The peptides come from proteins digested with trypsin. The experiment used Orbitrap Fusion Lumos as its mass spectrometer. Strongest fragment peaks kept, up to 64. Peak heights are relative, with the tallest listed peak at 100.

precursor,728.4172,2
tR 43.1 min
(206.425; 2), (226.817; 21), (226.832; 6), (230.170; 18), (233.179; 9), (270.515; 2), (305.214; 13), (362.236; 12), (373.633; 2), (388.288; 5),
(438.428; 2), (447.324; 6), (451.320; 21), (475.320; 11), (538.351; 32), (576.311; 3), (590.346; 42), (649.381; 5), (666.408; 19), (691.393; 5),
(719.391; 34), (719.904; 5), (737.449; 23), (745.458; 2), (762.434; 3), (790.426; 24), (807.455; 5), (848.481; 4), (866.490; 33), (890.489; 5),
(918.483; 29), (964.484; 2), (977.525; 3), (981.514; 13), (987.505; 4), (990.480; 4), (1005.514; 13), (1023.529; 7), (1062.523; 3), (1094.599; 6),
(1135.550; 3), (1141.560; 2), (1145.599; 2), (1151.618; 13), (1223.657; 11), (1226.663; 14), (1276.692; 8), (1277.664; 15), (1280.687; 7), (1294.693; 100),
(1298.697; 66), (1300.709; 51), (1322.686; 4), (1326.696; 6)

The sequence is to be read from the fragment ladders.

The neutral mass is 1454.820 Da for the 2+ precursor at m/z 728.4172.

With water plus a proton (19.018) as the starting point, the y ladder from the C-terminus reads:
y1 451.320: +432.302 = K(+304.21)
y2 538.351: +87.031 = S
y3 666.408: +128.057 = Q
y4 737.449: +71.041 = A
y5 866.490: +129.041 = E
y6 981.514: +115.024 = D
y7 1094.599: +113.085 = L/I
Step from the final y ion to the whole peptide (MH+): 361.23 = G with the terminal +304.21

b series from the N-terminal end, starting value H+ (1.007):
b1 362.236: +361.229 = G with the terminal +304.21
b2 475.320: +113.084 = L/I
b3 590.346: +115.026 = D
b4 719.391: +129.045 = E
b5 790.426: +71.035 = A
b6 918.483: +128.057 = Q
b7 1005.514: +87.031 = S
From: last b ion; to: whole peptide (MH+ - H2O); difference: 432.30 = K(+304.21)

Matched to [TMTpro]-GLDEAQSK[TMTpro], 1454.823 Da calc. The masses do not tell L from I, so that choice is not read from the ladders.

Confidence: almost certain
Fragment assignments: 305.21 is cleaved tag, 362.24 is b1, 447.32 is a2, 451.32 is y1, 475.32 is b2, 538.35 is y2, 590.35 is b3, 649.38 is y3-NH3, 666.41 is y3, 691.39 is a4, 719.39 is b4, 719.90 is precursor-NH3++, 737.45 is y4, 762.43 is a5, 790.43 is b5, 848.48 is y5-H2O, 866.49 is y5, 890.49 is a6, 918.48 is b6, 964.48 is y6-NH3, 977.53 is a7, 981.51 is y6, 987.51 is b7-H2O, 1005.51 is b7, 1094.60 is y7